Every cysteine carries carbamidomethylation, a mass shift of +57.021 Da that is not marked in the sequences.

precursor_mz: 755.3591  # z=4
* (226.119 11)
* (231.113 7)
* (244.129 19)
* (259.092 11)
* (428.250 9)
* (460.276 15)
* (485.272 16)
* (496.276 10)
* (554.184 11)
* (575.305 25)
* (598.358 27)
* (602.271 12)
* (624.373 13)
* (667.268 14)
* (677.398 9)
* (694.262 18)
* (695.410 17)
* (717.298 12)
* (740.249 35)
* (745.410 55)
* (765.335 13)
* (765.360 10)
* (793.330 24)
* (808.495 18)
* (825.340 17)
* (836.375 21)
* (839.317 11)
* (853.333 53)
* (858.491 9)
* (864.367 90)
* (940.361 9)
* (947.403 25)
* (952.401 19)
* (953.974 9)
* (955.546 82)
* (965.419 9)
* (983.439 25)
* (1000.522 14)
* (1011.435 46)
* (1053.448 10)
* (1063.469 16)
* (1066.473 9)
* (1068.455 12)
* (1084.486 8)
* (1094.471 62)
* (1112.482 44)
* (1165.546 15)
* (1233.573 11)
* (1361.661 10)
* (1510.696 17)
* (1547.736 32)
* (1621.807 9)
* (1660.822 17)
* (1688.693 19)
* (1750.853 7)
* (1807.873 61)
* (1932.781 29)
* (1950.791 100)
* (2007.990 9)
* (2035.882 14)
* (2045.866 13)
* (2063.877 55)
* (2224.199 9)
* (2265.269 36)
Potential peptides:
- FDCRDVAFTVGEGEDHDIPIGIDKALE, 99%
Precursor mass error: -0.1 ppm
Share of listed intensity explained: 61%
Cleavages seen: 14 of 26
Protein match: Peptidyl-prolyl cis-trans isomerase FKBP5 (FKBP5, Q13451)
Organism: Homo sapiens
Precursor neutral mass: 3017.407 Da
Residues the ladder does not order: F1-D5, G13-D17, G21-I22, K24-E27
Peak assignments:
y4: 460.276
y5: 575.305
y7: 745.410
y8: 858.491
y9: 955.546
y15: 1621.807
y16: 1750.853
y17: 1807.873
y18 2+: 953.974
y19: 2007.990
b5: 694.262
b6: 793.330
b7: 864.367
b8: 1011.435
b9: 1112.482
b17: 1950.791
b18: 2063.877
b9-H2O: 1094.471
b17-H2O: 1932.781
b18-H2O: 2045.866
a6: 765.335
a7: 836.375
a8: 983.439
a9: 1084.486
a18: 2035.882
internal DK: 244.129
internal IDKA: 428.250
internal PIGID: 496.276
internal PIGIDK: 624.373

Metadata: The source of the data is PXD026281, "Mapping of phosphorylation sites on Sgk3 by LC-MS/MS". organism=Homo sapiens. Recorded for this sample: strain: HEK 293T cells (expression host); material: purified recombinant Sgk3 protein; extract: GluC digest. Protein digestion was performed with Glu-C. Measurements were performed with Q Exactive as the instrument. Fragments with a clear isotope pattern were recalculated as singly charged ions.